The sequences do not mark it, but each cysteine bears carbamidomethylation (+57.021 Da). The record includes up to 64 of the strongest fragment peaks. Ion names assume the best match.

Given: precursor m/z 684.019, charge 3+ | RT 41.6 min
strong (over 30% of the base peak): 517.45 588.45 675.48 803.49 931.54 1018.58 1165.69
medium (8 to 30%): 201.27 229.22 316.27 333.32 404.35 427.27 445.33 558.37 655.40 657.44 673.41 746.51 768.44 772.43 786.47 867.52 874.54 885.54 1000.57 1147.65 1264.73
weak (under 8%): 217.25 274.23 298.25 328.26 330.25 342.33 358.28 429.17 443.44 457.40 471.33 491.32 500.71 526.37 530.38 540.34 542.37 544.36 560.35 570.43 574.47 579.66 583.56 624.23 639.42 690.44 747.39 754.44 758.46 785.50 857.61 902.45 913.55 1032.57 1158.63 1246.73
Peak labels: {"y3": 333.32, "y4": 404.35, "y5": 517.45, "y6": 588.45, "y7": 675.48, "y8": 746.51, "y9": 803.49, "y10": 874.54, "y11": 931.54, "y12": 1018.58, "y13": 1165.69, "y13^2": 583.56, "y14": 1264.73, "b2": 229.22, "b3": 316.27, "b4": 445.33, "b5": 558.37, "b6": 673.41, "b7": 786.47, "b8": 885.54, "b9": 1032.57, "b10^2": 560.35, "y6-18": 570.43, "y7-18": 657.44, "y9-18": 785.50, "y11-18": 913.55, "y11-18^2": 457.40, "y12-18": 1000.57, "y13-18": 1147.65, "y13-18^2": 574.47, "y14-18": 1246.73, "b3-18": 298.25, "b4-18": 427.27, "b5-18": 540.34, "b6-18": 655.40, "b7-18": 768.44, "b8-18": 867.52, "b11-18": 1158.63, "a2": 201.27, "a5": 530.38, "y8 iso1": 747.39}
Putative peptide: DLSEIDIVFSGAGASAIASAR [99%]
Mods: none
Monoisotopic mass: 2049.0378 Da
Cleavages seen: 17 of 20
Measured neutral mass: 2049.035 Da

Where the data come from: Sample conditions: run type: fraction series; organism: Candidatus Nanohaloarchaeum antarcticus with Halorubrum lacusprofundi (enrichment co-culture); material: cells (whole cell protein extract); extract: SDS-PAGE gel slice, in-gel trypsin digest; fraction: gel slice 95-175 kDa. Proteins were cut into peptides with trypsin. Instrument = Orbitrap Fusion Lumos. Expect fragment mass errors of up to 0.5 m/z.